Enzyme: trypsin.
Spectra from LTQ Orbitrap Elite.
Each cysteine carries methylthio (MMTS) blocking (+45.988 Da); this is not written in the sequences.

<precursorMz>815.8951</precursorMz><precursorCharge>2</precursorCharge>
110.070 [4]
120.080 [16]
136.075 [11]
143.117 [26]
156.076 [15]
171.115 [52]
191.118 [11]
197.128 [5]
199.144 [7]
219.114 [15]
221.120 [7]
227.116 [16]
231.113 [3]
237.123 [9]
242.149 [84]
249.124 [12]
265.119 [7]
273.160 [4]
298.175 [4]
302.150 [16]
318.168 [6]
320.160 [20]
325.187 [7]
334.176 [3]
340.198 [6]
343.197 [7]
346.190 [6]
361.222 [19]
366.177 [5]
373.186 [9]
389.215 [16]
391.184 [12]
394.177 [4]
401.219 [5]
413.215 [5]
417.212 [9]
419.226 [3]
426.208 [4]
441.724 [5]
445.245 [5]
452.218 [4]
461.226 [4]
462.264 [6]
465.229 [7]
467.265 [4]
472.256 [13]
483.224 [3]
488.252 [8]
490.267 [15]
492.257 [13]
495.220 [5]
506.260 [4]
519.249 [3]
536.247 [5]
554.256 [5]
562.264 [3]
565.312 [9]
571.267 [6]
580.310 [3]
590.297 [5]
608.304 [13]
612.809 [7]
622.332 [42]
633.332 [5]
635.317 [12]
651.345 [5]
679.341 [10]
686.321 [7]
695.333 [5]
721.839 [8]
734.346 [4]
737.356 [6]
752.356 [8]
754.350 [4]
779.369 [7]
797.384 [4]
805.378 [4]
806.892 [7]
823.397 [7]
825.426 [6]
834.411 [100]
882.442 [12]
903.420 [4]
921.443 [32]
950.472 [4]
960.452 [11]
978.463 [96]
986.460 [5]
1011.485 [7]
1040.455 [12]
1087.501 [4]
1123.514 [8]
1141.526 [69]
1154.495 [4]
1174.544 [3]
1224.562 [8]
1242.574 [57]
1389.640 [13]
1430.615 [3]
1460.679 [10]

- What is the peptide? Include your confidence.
  AVAFTYGSPDGPQIAH
Certainty: 99%

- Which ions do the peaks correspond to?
  156.076 [y1], 227.116 [y2], 340.198 [y3], 565.312 [y5], 622.332 [y6], 737.356 [y7], 834.411 [y8], 921.443 [y9], 461.226 [y9²⁺], 978.463 [y10], 1141.526 [y11], 571.267 [y11²⁺], 1242.574 [y12], 1389.640 [y13], 695.333 [y13²⁺], 1460.679 [y14], 171.115 [b2], 242.149 [b3], 389.215 [b4], 490.267 [b5], 797.384 [b8], 903.420 [y9-H2O], 452.218 [y9-H2O²⁺], 960.452 [y10-H2O], 1123.514 [y11-H2O], 562.264 [y11-H2O²⁺], 1224.562 [y12-H2O], 686.321 [y13-H2O²⁺], 721.839 [y14-H2O²⁺], 472.256 [b5-H2O], 635.317 [b6-H2O], 779.369 [b8-H2O], 143.117 [a2], 361.222 [a4], 806.892 [prec-H2O²⁺], 191.118 [internal AF-CO], 219.114 [internal AF], 231.113 [internal FT-H2O], 237.123 [internal TY-CO], 249.124 [internal FT], 265.119 [internal TY], 302.150 [internal AFT-H2O], 320.160 [internal AFT], 419.226 [internal VAFT], 483.224 [internal AFTY], 495.220 [internal PDGPQ], 608.304 [internal PDGPQI], 110.070 [H immonium], 120.080 [F immonium], 136.075 [Y immonium]

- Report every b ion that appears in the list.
  b2, b3, b4, b5 and b8.

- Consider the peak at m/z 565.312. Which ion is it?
  What appears at m/z 565.312 is y5, namely the last 5 residues (PQIAH), charge 1+.